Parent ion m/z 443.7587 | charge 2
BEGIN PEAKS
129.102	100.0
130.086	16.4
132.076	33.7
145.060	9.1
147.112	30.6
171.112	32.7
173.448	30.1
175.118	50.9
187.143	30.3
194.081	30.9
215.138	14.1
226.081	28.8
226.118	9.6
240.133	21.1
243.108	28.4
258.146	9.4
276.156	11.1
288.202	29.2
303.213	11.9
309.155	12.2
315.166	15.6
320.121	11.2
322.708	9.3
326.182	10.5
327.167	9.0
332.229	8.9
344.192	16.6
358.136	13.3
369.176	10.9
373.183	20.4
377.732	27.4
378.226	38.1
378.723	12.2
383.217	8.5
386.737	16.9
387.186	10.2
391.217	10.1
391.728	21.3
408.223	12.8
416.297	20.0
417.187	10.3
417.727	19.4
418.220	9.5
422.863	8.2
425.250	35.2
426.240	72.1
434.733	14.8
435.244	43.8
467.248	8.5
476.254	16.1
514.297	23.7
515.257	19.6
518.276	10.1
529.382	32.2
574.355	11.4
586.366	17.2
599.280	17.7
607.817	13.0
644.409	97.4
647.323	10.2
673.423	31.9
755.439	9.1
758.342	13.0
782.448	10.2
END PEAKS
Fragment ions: 644.41 [y5]; 175.12 [y1]; 435.24 [prec-NH3++]; 378.23 [y6-NH3++]; 529.38 [y4]; 226.08 [b2-NH3]; 243.11 [b2]; 377.73 [y6-H2O++]; 416.30 [y3]; 386.74 [y6++]; 358.14 [b3]; 303.21 [y2]; 322.71 [y5++]; 755.44 [y6-NH3]
Peptide matches:
1. NQDLLKR (confidence 99%)
Mods: none
Monoisotopic mass: 885.5032 Da
Error: -0.4 ppm
Share of listed intensity explained: 31%
Cleavages seen: 6 of 6
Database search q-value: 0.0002

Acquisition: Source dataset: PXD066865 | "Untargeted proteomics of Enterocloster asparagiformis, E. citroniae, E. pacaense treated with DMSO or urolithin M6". The sample: material: cell lysate; treatment: vehicle (DMSO); time: 4 h. Protein cleavage by trypsin. The mass spectrometer used for acquisition was Orbitrap Fusion.